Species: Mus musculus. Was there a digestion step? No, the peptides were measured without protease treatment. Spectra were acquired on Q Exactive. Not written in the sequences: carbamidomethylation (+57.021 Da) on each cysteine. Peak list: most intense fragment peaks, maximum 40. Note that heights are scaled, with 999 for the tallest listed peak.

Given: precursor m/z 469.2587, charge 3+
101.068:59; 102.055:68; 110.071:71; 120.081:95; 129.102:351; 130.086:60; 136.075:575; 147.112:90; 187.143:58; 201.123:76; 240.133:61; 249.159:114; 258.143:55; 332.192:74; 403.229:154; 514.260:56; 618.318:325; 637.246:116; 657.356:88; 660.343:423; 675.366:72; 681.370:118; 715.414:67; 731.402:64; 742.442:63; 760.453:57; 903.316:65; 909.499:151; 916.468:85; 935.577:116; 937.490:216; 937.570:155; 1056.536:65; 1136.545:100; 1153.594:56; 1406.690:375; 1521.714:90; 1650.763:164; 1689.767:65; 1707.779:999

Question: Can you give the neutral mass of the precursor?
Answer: It is 1404.754 Da, since (m/z − 1.00728) × 3 gives that value.

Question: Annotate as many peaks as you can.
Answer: 147.112: y1 +K; 332.192: y3 +GQ; 403.229: y4 +A; 618.318: y6 +SQ; 731.402: y7 +L; 129.102: b2^2+ +KK; 675.366: b6; 130.086: y1-NH3; 258.143: y2-NH3; 514.260: y5-NH3; 657.356: b6-H2O; 102.055: immonium E

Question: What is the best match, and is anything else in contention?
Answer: KKTSETLSQAGQK
How sure: 99%